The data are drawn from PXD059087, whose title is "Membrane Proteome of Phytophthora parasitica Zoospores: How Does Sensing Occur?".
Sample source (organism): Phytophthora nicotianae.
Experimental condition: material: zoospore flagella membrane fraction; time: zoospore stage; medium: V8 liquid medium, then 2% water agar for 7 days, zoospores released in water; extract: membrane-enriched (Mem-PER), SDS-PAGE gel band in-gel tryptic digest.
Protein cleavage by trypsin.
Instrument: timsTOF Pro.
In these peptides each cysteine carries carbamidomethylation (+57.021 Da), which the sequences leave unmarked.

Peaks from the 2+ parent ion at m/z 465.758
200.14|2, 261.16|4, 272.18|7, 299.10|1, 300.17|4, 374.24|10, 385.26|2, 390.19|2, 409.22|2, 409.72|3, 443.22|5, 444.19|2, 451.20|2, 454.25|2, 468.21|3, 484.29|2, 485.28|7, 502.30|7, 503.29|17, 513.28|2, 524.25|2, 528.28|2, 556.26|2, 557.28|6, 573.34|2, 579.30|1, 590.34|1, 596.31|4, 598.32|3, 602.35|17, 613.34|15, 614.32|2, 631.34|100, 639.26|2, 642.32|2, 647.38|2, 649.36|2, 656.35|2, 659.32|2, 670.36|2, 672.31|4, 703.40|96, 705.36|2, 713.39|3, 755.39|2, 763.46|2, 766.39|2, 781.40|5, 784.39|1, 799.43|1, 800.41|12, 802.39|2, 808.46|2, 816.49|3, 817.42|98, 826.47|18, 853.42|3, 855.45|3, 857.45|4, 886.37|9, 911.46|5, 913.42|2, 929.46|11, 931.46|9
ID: LWEQLNK
How sure: 99%
Mods: none; Explained intensity: 48%; Bonds covered: 5 of 6; Protein's organism: Phytophthora nicotianae
Peak assignments:
261.16 → y2+
374.24 → y3+
502.30 → y4+
631.34 → y5+
817.42 → y6+
409.22 → y6++
300.17 → b2+
557.28 → b4+
670.36 → b5+
485.28 → y4-NH3+
613.34 → y5-H2O+
614.32 → y5-NH3+
766.39 → b6-H2O+
272.18 → a2+
444.19 → internal WEQ